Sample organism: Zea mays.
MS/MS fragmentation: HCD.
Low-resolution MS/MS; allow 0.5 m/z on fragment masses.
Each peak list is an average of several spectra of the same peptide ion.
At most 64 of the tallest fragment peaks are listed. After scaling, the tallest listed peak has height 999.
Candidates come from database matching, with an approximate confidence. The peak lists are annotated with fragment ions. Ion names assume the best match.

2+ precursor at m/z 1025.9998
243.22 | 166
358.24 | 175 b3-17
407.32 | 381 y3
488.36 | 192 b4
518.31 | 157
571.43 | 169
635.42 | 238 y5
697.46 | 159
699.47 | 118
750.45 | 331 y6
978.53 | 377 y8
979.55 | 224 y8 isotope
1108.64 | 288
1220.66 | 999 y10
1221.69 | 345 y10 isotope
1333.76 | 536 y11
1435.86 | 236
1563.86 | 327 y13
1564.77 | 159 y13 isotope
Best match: VQM[Oxidation]LETIIELDDEVMEK
Posterior probability: 90%
Also possible: n/a
Modified residues: oxidation on M3; Elemental formula: C87H147N19O33S2; Matched intensity: 77%; Residues whose order the peaks leave open: V1-L4, E5-T6, I8-E9, L10-D11, E13-V14, M15-K17